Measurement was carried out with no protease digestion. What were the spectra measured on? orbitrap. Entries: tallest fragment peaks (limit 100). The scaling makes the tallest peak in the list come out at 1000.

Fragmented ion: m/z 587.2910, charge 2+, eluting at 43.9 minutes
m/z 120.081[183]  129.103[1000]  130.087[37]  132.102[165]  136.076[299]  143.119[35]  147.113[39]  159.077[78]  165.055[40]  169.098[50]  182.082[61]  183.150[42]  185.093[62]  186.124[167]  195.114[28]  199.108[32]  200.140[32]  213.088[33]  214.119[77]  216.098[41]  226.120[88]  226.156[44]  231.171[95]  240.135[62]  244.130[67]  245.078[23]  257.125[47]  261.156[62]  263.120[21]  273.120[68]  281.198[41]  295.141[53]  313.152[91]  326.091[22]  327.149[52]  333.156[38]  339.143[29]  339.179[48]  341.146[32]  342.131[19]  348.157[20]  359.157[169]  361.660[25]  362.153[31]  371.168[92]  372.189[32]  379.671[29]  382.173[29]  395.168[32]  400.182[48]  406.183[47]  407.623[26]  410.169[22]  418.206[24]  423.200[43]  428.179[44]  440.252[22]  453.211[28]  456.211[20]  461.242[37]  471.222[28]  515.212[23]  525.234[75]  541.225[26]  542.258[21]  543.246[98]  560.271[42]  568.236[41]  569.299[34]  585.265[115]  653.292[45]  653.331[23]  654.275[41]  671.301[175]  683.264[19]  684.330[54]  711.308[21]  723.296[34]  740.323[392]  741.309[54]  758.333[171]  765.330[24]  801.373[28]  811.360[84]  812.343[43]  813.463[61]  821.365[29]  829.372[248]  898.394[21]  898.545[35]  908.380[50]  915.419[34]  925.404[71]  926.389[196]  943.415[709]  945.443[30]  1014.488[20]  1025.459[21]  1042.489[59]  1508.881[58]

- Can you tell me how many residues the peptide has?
  Peptide length = 11 residues.

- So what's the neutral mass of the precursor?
  Take the m/z, subtract 1.00728, multiply what remains by 2, and you get 1172.567 Da.

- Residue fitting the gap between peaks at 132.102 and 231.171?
  That is a gap of 99.069, so it matches valine (V) (residue mass 99.068).

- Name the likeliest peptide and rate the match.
  KDDPSQSANVL, 0.99

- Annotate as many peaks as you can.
  - y_1, 132.102
- internal SA, 159.077
- internal PS, 185.093
- internal NV-CO, 186.124
- internal DP, 213.088
- internal NV, 214.119
- internal SQ, 216.098
- b_2-H2O, 226.120
- y_2, 231.171
- b_2, 244.130
- b_5-H2O 2+, 263.120
- internal SAN, 273.120
- internal PSQ-H2O, 295.141
- internal PSQ, 313.152
- b_6-H2O 2+, 327.149
- b_3-H2O, 341.146
- b_3-NH3, 342.131
- b_3, 359.157
- internal SANV, 372.189
- b_7 2+, 379.671
- internal PSQS, 400.182
- b_8-H2O 2+, 406.183
- internal DPSQ, 428.179
- b_4, 456.211
- internal PSQSA, 471.222
- b_5-H2O, 525.234
- b_5, 543.246
- internal PSQSAN, 585.265
- b_6-H2O, 653.292
- b_6-NH3, 654.275
- b_6, 671.301
- b_7-H2O, 740.323
- b_7-NH3, 741.309
- b_7, 758.333
- a_8, 801.373
- b_8-H2O, 811.360
- b_8-NH3, 812.343
- b_8, 829.372
- a_9, 915.419
- b_9-H2O, 925.404
- b_9-NH3, 926.389
- b_9, 943.415
- a_10, 1014.488
- b_10-NH3, 1025.459
- b_10, 1042.489

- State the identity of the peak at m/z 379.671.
  The identity of the m/z 379.671 peak is b_7 2+: the first 7 residues (KDDPSQS), charge 2+.